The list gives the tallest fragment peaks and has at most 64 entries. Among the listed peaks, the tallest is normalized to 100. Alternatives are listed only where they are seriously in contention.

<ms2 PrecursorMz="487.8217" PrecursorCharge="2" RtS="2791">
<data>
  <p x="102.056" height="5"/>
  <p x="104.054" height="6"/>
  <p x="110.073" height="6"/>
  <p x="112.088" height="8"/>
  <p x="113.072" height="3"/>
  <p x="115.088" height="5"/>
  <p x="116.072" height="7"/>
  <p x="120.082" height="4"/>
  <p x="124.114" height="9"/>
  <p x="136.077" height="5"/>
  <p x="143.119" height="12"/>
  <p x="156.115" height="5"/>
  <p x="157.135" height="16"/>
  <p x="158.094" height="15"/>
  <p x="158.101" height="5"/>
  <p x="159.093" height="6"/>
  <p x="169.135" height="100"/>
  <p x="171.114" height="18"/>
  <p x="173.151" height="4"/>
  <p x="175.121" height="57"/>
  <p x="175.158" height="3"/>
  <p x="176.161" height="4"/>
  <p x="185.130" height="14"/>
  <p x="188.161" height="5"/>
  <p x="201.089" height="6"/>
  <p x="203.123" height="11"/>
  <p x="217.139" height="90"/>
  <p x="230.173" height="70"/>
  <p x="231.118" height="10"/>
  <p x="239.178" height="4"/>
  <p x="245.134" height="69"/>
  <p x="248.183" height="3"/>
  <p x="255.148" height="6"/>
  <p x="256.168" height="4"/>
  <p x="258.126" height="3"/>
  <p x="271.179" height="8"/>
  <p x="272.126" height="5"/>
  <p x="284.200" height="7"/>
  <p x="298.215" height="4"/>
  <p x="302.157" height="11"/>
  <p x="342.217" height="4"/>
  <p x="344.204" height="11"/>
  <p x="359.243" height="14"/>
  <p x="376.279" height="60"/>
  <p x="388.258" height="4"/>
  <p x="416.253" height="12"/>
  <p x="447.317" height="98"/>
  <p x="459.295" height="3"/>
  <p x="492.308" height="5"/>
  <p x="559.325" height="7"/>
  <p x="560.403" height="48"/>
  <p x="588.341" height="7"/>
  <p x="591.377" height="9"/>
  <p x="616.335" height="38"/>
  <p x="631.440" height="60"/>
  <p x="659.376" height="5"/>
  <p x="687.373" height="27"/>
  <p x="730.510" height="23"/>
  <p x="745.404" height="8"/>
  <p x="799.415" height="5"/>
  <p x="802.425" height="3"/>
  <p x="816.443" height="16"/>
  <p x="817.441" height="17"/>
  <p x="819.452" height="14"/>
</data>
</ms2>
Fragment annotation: y1 at 376.28 | y2 at 447.32 | y3 at 560.40 | y4 at 631.44 | y5 at 730.51 | b2 at 245.13 | b3 at 344.20 | a2 at 217.14 | internal-VA-CO at 143.12 | internal-AL-CO at 157.14 | internal-VA at 171.11 | internal-AL at 185.13 | internal-MV-CO at 203.12 | internal-MV at 231.12 | internal-ALA at 256.17 | internal-VAL at 284.20 | internal-MVA at 302.16 | imm M at 104.05 | whole tag at 230.17
Ranked matches:
  LMVALAK(+229.16) (prob. 0.95)
Mods: a TMT 6/10/11-plex tag on K7
Calculated monoisotopic mass: 973.6197 Da
Backbone bonds with an ion: 5 of 6
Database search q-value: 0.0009
Source protein: Annexin A2 (Anxa2, P07356)
Protein positions: 170-176

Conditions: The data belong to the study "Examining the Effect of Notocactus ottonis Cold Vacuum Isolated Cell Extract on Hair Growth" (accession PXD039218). Sample conditions: organism: Mus musculus; material: skin; treatment: vehicle (propylene glycol, ethanol, water); time: 1 week; fraction: 4. The enzyme used for digestion was trypsin. Mass spectrometer Q Exactive, fragmentation HCD.